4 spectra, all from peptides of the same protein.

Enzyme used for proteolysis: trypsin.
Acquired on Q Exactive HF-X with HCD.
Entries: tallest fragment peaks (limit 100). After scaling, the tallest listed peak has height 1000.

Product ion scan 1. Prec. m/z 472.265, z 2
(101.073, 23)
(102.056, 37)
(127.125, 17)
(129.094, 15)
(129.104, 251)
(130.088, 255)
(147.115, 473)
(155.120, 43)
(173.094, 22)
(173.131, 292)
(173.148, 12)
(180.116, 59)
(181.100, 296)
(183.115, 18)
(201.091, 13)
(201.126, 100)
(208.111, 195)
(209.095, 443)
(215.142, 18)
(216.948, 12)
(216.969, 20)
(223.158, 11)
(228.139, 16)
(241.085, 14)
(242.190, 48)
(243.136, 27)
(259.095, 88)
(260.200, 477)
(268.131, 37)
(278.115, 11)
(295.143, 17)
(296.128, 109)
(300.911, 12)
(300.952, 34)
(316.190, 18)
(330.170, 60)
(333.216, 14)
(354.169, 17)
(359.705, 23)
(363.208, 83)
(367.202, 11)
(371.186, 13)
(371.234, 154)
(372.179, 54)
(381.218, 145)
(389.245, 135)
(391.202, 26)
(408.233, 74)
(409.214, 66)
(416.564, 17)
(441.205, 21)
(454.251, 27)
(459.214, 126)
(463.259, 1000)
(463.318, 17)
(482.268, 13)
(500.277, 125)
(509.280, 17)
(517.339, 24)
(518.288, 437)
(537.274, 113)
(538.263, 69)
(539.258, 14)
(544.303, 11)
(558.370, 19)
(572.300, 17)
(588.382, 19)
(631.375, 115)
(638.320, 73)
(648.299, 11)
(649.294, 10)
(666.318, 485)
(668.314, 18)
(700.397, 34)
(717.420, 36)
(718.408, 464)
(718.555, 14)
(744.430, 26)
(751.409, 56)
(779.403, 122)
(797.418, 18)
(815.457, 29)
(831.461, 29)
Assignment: QPSLEEIK (0.99)
Assigned peaks:
| m/z | ion |
|---|---|
| 101.073 | a1 |
| 102.056 | Imm-E |
| 129.104 | y1-H2O |
| 130.088 | y1-NH3 |
| 147.115 | y1 |
| 173.131 | int SL-CO |
| 183.115 | int SL-H2O |
| 201.126 | int SL |
| 208.111 | b2-H2O |
| 209.095 | b2-NH3 |
| 215.142 | int LE-CO |
| 241.085 | int EE-H2O |
| 242.190 | y2-H2O |
| 243.136 | int LE |
| 259.095 | int EE |
| 260.200 | y2 |
| 295.143 | b3-H2O |
| 296.128 | b3-NH3 |
| 316.190 | y5++ |
| 330.170 | int SLE |
| 354.169 | int LEE-H2O |
| 359.705 | y6++ |
| 371.234 | y3-H2O |
| 372.179 | int LEE |
| 389.245 | y3 |
| 408.233 | y7++ |
| 409.214 | b4-NH3 |
| 459.214 | int SLEE |
| 463.259 | p-H2O++ |
| 500.277 | y4-H2O |
| 518.288 | y4 |
| 537.274 | b5-H2O |
| 538.263 | b5-NH3 |
| 631.375 | y5 |
| 666.318 | b6-H2O |
| 700.397 | y6-H2O |
| 718.408 | y6 |
| 779.403 | b7-H2O |
| 797.418 | b7 |
| 815.457 | y7 |

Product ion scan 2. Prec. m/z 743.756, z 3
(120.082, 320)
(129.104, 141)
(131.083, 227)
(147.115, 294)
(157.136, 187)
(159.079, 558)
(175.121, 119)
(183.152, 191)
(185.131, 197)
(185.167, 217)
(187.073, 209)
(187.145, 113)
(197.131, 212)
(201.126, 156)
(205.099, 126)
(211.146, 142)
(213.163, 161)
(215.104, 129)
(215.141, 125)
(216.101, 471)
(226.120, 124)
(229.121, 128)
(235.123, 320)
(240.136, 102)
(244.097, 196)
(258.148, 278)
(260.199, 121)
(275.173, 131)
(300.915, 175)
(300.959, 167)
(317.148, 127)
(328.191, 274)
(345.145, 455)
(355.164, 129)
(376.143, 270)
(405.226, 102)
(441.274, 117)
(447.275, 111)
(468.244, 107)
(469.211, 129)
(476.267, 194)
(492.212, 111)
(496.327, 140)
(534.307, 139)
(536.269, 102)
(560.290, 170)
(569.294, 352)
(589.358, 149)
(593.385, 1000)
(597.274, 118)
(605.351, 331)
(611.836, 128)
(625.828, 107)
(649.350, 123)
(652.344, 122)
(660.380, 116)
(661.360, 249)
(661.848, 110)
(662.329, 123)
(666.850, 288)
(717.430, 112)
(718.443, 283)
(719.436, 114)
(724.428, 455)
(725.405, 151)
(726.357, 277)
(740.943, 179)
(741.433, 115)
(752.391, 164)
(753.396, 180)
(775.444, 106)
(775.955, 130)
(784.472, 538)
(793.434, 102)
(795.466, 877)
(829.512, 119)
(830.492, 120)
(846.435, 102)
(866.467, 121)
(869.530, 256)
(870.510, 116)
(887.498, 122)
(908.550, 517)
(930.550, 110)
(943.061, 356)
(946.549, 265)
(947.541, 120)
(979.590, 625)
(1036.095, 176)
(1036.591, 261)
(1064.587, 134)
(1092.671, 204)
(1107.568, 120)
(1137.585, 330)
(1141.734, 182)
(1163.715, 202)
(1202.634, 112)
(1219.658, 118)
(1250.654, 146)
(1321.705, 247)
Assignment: TGGEFGLPHGLAIAIAMPHVIK (0.99)
Assigned peaks:
| m/z | ion |
|---|---|
| 120.082 | Imm-F |
| 129.104 | y1-H2O |
| 131.083 | a2 |
| 147.115 | y1 |
| 157.136 | int LA-CO |
| 159.079 | b2 |
| 183.152 | int LP-CO |
| 185.131 | int LA |
| 185.167 | int VI-CO |
| 187.073 | int GE |
| 205.099 | int FG |
| 211.146 | int LP |
| 213.163 | int VI |
| 216.101 | b3 |
| 235.123 | int PH |
| 244.097 | int GGE |
| 260.199 | y2 |
| 317.148 | a4 |
| 345.145 | b4 |
| 447.275 | int PHVI |
| 476.267 | int PHGLA |
| 492.212 | b5 |
| 496.327 | y4 |
| 560.290 | b12-H2O++ |
| 569.294 | b12++ |
| 593.385 | y5 |
| 652.344 | b14-H2O++ |
| 661.360 | b14++ |
| 662.329 | b7 |
| 724.428 | y6 |
| 775.955 | y15-NH3++ |
| 784.472 | y15++ |
| 795.466 | y7 |
| 869.530 | y17++ |
| 908.550 | y8 |
| 943.061 | y18++ |
| 979.590 | y9 |
| 1036.095 | y20++ |
| 1036.591 | y20++ iso1 |
| 1092.671 | y10 |
| 1137.585 | b12 |
| 1163.715 | y11 |
| 1321.705 | b14 |

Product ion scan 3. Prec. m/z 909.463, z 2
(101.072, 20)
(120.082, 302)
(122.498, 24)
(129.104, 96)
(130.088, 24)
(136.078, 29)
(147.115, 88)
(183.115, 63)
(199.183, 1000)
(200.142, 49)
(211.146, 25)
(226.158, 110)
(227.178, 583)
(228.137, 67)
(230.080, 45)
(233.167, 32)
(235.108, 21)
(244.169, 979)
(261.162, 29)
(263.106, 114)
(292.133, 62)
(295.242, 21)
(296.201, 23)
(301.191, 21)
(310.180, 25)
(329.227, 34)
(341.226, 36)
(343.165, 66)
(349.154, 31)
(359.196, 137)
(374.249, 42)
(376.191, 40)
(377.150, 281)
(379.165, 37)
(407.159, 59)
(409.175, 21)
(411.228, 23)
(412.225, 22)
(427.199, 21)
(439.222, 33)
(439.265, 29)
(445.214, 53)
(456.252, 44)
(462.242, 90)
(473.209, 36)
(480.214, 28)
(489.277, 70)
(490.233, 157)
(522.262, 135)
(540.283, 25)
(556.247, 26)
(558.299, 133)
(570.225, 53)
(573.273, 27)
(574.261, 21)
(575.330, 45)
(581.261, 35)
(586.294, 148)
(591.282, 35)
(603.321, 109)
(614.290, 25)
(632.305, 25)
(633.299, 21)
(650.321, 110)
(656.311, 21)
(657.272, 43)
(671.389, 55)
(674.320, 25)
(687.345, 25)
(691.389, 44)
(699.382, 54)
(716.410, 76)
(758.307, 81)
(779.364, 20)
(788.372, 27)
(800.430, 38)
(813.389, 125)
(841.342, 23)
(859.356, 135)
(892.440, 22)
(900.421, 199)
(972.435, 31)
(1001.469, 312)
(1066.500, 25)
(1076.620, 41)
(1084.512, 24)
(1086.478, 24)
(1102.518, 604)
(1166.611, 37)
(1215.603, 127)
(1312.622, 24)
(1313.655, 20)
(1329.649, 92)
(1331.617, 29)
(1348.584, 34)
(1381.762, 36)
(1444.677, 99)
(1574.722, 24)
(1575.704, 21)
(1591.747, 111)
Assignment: LIFDNLTTSYQYDPK (0.99)
Assigned peaks:
| m/z | ion |
|---|---|
| 101.072 | Imm-Q |
| 120.082 | Imm-F |
| 129.104 | y1-H2O |
| 130.088 | y1-NH3 |
| 136.078 | Imm-Y |
| 147.115 | y1 |
| 199.183 | a2 |
| 200.142 | int NL-CO |
| 226.158 | y2-H2O |
| 227.178 | b2 |
| 228.137 | int NL |
| 230.080 | int DN |
| 233.167 | int IF-CO |
| 235.108 | int FD-CO |
| 244.169 | y2 |
| 261.162 | int IF |
| 263.106 | int FD |
| 292.133 | int YQ |
| 343.165 | int DNL |
| 359.196 | y3 |
| 374.249 | b3 |
| 376.191 | int IFD |
| 377.150 | int FDN |
| 379.165 | int SYQ |
| 407.159 | int QYD |
| 480.214 | int TSYQ |
| 489.277 | b4 |
| 490.233 | int IFDN |
| 522.262 | y4 |
| 570.225 | int YQYD |
| 575.330 | a5 |
| 586.294 | b5-NH3 |
| 603.321 | b5 |
| 633.299 | y5-NH3 |
| 650.321 | y5 |
| 699.382 | b6-NH3 |
| 716.410 | b6 |
| 800.430 | b7-NH3 |
| 813.389 | y6 |
| 900.421 | y7 |
| 1001.469 | y8 |
| 1084.512 | y9-H2O |
| 1102.518 | y9 |
| 1215.603 | y10 |
| 1312.622 | y11-NH3 |
| 1329.649 | y11 |
| 1444.677 | y12 |
| 1574.722 | y13-NH3 |
| 1591.747 | y13 |

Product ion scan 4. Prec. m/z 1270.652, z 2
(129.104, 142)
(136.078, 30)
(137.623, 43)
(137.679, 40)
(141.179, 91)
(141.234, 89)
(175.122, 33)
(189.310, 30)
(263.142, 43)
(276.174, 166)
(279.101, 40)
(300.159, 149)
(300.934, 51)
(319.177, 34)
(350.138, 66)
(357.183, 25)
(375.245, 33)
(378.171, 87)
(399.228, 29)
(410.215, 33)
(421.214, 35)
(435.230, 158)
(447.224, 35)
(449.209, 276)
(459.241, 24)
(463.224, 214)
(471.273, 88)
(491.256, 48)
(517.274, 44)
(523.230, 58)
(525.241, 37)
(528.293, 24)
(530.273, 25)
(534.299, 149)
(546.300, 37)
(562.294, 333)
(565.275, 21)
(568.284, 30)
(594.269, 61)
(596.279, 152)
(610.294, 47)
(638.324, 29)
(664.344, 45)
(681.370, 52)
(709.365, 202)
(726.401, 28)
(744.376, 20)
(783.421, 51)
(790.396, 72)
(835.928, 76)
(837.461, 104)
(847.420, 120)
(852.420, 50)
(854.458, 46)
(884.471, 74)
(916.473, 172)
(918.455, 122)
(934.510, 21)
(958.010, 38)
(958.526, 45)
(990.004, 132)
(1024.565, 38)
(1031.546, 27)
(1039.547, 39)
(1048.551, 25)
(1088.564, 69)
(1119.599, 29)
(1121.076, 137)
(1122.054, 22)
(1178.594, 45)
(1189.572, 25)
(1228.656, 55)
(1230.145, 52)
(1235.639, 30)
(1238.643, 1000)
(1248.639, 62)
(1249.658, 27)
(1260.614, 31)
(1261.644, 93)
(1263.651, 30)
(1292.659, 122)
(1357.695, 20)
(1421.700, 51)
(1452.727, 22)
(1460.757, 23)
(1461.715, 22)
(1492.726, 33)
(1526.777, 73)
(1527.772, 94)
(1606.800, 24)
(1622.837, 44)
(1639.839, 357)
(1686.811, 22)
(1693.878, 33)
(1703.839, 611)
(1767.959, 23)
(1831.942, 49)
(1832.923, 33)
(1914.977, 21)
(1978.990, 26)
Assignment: IADYVFKPNAEGFGIAGPVAGM[+15.9949]SGR (0.99)
Assigned peaks:
| m/z | ion |
|---|---|
| 136.078 | Imm-Y |
| 175.122 | y1 |
| 263.142 | int YV |
| 276.174 | int FK |
| 279.101 | int DY |
| 300.159 | b3 |
| 319.177 | y3 |
| 350.138 | int ADY |
| 375.245 | int VFK |
| 378.171 | int DYV |
| 410.215 | int YVF |
| 435.230 | a4 |
| 449.209 | int ADYV |
| 463.224 | b4 |
| 523.230 | y5 |
| 525.241 | int DYVF |
| 530.273 | y6-CH4SO |
| 534.299 | a5 |
| 562.294 | b5 |
| 594.269 | y6 |
| 638.324 | y14-NH3++ |
| 681.370 | a6 |
| 709.365 | b6 |
| 726.401 | y8-CH4SO |
| 783.421 | y9-CH4SO |
| 790.396 | y8 |
| 837.461 | b7 |
| 847.420 | y9 |
| 852.420 | y18++ |
| 854.458 | y10-CH4SO |
| 884.471 | y19-CH4SO++ |
| 916.473 | y19++ |
| 918.455 | y10 |
| 934.510 | b8 |
| 958.010 | y20-CH4SO++ |
| 990.004 | y20++ |
| 1024.565 | y12-CH4SO |
| 1031.546 | y11 |
| 1039.547 | y21++ |
| 1048.551 | b9 |
| 1088.564 | y12 |
| 1119.599 | b10 |
| 1121.076 | y22++ |
| 1178.594 | y23++ |
| 1228.656 | y14-CH4SO |
| 1235.639 | y13 |
| 1238.643 | p-CH4SO++ |
| 1248.639 | b11 |
| 1261.644 | p-H2O++ |
| 1292.659 | y14 |
| 1357.695 | y15-CH4SO |
| 1421.700 | y15 |
| 1452.727 | b13 |
| 1492.726 | y16 |
| 1606.800 | y17 |
| 1622.837 | b15 |
| 1639.839 | y18-CH4SO |
| 1686.811 | y18-NH3 |
| 1693.878 | b16 |
| 1703.839 | y18 |
| 1831.942 | y19 |
| 1978.990 | y20 |

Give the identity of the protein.
Aldehyde-alcohol dehydrogenase (adhE, A0AB35G039, Leuconostoc gelidum).

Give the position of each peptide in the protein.
IADYVFKPNAEGFGIAGPVAGMSGR (303-327), LIFDNLTTSYQYDPK (716-730), TGGEFGLPHGLAIAIAMPHVIK (769-790), QPSLEEIK (886-893).

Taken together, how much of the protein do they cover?
70 of 900 residues; coverage 8%.